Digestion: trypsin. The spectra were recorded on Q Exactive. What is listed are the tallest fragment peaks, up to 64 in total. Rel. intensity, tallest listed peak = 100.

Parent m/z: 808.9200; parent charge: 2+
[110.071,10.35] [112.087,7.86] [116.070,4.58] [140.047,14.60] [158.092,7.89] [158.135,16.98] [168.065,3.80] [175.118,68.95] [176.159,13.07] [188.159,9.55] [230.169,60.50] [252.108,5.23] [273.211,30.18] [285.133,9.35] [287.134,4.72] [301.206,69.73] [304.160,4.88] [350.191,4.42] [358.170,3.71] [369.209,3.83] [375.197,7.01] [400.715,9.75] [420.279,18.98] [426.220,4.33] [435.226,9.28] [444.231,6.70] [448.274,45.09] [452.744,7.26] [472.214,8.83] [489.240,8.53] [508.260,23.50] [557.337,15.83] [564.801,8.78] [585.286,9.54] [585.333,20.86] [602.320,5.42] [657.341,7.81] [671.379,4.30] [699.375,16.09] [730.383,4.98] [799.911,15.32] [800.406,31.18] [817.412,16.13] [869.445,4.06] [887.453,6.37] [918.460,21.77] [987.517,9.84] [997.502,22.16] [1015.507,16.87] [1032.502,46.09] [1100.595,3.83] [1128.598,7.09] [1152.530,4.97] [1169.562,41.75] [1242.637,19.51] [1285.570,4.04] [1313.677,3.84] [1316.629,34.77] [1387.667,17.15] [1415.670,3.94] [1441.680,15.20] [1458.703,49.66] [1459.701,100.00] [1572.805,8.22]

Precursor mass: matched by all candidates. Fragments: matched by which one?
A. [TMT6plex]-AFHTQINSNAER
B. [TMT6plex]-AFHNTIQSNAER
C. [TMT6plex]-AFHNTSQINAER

C: [TMT6plex]-AFHNTSQINAER. Matching b and y ions: 16 for A, 19 for B and 25 for C.

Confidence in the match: near certain, 99%
Assigned peaks:
175.118 → y1
304.160 → y2
375.197 → y3
489.240 → y4
602.320 → y5
730.383 → y6
817.412 → y7
918.460 → y8
1032.502 → y9
1169.562 → y10
585.286 → y10²⁺
1316.629 → y11
301.206 → b1
448.274 → b2
585.333 → b3
699.375 → b4
887.453 → b6
444.231 → b6²⁺
1015.507 → b7
508.260 → b7²⁺
1128.598 → b8
564.801 → b8²⁺
1242.637 → b9
1313.677 → b10
657.341 → b10²⁺
158.092 → y1-NH3
287.134 → y2-NH3
358.170 → y3-NH3
472.214 → y4-NH3
1152.530 → y10-NH3
869.445 → b6-H2O
435.226 → b6-H2O²⁺
997.502 → b7-H2O
273.211 → a1
420.279 → a2
557.337 → a3
671.379 → a4
987.517 → a7
1100.595 → a8
799.911 → parent-H2O²⁺
800.406 → parent-NH3²⁺
252.108 → int. HN
285.133 → int. FH
110.071 → immonium H
112.087 → immonium R-NH3
230.169 → cleaved tag